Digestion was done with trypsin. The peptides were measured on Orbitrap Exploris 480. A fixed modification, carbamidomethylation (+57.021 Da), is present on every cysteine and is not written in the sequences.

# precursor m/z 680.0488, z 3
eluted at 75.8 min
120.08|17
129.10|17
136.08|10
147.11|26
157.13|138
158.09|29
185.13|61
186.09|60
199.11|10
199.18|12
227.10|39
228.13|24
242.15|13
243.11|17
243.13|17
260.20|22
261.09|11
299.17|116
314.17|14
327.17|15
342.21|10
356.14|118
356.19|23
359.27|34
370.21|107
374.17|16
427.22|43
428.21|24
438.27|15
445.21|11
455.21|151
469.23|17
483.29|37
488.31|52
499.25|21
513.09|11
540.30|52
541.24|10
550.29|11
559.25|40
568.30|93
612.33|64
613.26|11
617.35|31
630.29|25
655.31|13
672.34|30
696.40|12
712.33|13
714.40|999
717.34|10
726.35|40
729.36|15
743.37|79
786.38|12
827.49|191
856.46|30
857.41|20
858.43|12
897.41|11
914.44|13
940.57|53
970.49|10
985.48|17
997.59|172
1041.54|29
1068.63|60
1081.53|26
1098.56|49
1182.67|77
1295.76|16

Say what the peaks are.
147.11 (y1 +K), 260.20 (y2 +L), 359.27 (y3 +V), 488.31 (y4 +E), 617.35 (y5 +E), 714.40 (y6 +P), 827.49 (y7 +I), 940.57 (y8 +L), 997.59 (y9 +G), 1068.63 (y10 +A), 1182.67 (y11 +N), 1295.76 (y12 +I), 185.13 (b2 +AI), 299.17 (b3 +N), 370.21 (b4 +A), 483.29 (b5 +I), 612.33 (b6 +E), 743.37 (b7 +M), 856.46 (b8 +I), 970.49 (b9 +N), 1041.54 (b10 +A), 1098.56 (b11 +G), 129.10 (y1-H2O), 696.40 (y6-H2O), 726.35 (b7-NH3), 1081.53 (b11-NH3), 157.13 (a2), 342.21 (a4), 158.09 (internal-NA-CO), 186.09 (internal-NA), 199.11 (internal-PE-CO), 227.10 (internal-PE), 228.13 (internal-IN), 242.15 (internal-AGL), 243.11 (internal-NAG), 243.13 (internal-IE), 261.09 (internal-EM), 314.17 (internal-AIE), 356.14 (internal-PEE), 374.17 (internal-IEM), 428.21 (internal-NAIE), 445.21 (internal-AIEM), 455.21 (internal-PEEV), 469.23 (internal-IPEE), 568.30 (internal-PEEVL)

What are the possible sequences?
AINAIEMINAGLIPEEVLK
P(correct): 99%
Also possible: none

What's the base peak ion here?
That's y6 at m/z 714.40, in other words the last 6 residues (PEEVLK), charge 1+.

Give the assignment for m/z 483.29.
m/z 483.29 = b5; the first 5 residues (AINAI), charge 1+.

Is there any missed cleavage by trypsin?
The peptide contains none.